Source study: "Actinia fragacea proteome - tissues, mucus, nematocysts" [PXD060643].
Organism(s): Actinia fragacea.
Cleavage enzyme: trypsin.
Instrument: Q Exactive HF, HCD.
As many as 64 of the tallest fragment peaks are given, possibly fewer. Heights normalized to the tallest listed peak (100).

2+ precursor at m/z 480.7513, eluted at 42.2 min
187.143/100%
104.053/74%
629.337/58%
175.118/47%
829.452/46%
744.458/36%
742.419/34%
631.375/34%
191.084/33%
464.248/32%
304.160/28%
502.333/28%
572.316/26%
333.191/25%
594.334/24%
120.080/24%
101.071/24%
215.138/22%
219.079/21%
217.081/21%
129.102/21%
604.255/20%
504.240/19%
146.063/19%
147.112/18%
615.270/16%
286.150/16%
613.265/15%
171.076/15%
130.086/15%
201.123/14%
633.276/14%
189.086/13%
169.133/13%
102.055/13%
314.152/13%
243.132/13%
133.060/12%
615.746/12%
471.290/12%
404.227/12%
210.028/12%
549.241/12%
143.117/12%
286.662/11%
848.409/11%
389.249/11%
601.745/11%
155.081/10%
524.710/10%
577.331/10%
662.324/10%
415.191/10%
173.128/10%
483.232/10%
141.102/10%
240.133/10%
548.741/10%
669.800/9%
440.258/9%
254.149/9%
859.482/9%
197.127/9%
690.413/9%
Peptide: MSLGPAAWK (near certain)
Modified residues: none
Elemental formula: C44H69N11O11S
Theoretical neutral mass: 959.4899 Da
Error: -1.9 ppm
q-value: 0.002
Protein match: Fumarylacetoacetase (LOC116295459, A0A6P8HUT2)
Position in protein: 71-79
Observed mass: 959.488 Da
Fragment assignments:
187.143/100% = n/a
104.053/74% = immonium M
629.337/58% = y(6)
175.118/47% = n/a
829.452/46% = y(8)
744.458/36% = n/a
742.419/34% = y(7)
631.375/34% = n/a
191.084/33% = a(2)
464.248/32% = n/a
304.160/28% = n/a
502.333/28% = n/a
572.316/26% = y(5)
333.191/25% = y(2)
594.334/24% = n/a
120.080/24% = n/a
101.071/24% = n/a
215.138/22% = n/a
219.079/21% = b(2)
217.081/21% = n/a
129.102/21% = y(1)-H2O
604.255/20% = n/a
504.240/19% = n/a
146.063/19% = n/a
147.112/18% = y(1)
615.270/16% = n/a
286.150/16% = n/a
613.265/15% = n/a
171.076/15% = n/a
130.086/15% = y(1)-NH3
201.123/14% = n/a
633.276/14% = n/a
189.086/13% = n/a
169.133/13% = n/a
102.055/13% = n/a
314.152/13% = b(3)-H2O
243.132/13% = n/a
133.060/12% = n/a
615.746/12% = n/a
471.290/12% = n/a
404.227/12% = y(3)
210.028/12% = n/a
549.241/12% = n/a
143.117/12% = n/a
286.662/11% = y(5)²⁺
848.409/11% = n/a
389.249/11% = n/a
601.745/11% = n/a
155.081/10% = n/a
524.710/10% = n/a
577.331/10% = n/a
662.324/10% = n/a
415.191/10% = n/a
173.128/10% = n/a
483.232/10% = n/a
141.102/10% = n/a
240.133/10% = internal PAA
548.741/10% = n/a
669.800/9% = n/a
440.258/9% = n/a
254.149/9% = n/a
859.482/9% = n/a
197.127/9% = n/a
690.413/9% = n/a